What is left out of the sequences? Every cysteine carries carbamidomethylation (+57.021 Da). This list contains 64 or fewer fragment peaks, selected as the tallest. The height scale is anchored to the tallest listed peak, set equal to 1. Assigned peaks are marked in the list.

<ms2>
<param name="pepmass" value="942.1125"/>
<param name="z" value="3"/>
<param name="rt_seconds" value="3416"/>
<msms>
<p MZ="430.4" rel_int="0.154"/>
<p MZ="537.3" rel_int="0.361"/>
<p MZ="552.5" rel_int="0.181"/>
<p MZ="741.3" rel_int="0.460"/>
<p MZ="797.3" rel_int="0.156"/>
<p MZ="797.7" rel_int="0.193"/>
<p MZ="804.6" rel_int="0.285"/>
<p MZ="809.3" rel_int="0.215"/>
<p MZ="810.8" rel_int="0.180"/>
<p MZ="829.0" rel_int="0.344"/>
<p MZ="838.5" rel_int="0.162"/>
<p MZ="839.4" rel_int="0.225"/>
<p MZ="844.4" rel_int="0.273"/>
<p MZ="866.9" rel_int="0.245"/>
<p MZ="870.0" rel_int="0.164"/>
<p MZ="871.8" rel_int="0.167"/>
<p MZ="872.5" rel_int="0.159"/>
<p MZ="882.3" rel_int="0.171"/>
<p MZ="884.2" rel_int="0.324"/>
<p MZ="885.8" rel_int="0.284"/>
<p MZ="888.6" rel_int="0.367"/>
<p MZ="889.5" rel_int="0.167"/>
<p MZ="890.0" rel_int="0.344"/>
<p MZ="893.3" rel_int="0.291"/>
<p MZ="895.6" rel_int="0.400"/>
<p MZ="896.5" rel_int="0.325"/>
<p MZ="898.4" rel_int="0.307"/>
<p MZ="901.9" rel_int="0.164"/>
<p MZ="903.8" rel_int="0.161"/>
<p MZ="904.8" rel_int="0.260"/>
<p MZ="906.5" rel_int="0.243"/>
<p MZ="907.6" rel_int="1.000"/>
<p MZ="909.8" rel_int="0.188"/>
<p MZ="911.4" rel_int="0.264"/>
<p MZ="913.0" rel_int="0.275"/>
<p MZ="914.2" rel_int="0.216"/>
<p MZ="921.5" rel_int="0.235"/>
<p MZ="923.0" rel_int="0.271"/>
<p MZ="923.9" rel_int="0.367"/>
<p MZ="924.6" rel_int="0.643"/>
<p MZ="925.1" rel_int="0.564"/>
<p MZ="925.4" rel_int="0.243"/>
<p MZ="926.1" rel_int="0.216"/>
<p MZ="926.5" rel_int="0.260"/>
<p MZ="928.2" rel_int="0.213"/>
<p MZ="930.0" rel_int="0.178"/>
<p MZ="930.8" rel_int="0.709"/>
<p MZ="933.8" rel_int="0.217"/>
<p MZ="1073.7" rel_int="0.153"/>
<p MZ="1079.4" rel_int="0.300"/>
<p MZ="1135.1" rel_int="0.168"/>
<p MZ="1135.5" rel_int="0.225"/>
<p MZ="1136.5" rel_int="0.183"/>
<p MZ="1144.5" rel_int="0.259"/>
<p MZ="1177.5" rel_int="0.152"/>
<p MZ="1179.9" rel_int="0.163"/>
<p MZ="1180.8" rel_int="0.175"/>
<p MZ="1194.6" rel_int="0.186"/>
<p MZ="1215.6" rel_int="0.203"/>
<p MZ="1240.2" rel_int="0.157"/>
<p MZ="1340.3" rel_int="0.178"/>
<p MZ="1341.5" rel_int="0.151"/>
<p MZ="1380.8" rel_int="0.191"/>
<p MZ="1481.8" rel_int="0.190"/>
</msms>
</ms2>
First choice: unidentified
Measured neutral mass: 2823.316 Da

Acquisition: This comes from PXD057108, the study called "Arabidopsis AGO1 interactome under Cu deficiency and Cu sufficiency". Source species: Arabidopsis thaliana. The study searches for proteins interacting with ARGONAUTE 1 (AGO1) in Arabidopsis seedlings grown under copper deficiency or copper sufficiency. Twin-Strep-tagged AGO1 complexes from independent transgenic lines were affinity purified and identified by tandem MS, with a TST-GFP line as a control for nonspecific binding. Recorded for this sample: strain: Col-0; material: seedlings; time: 12 days growth; extract: Strep-Tactin affinity purification of TST-AGO1 complexes. Digestion of the proteins employed trypsin. Spectra from Orbitrap Fusion, fragmentation method CID. Fragments were measured at unit resolution, so match them within 0.5 m/z.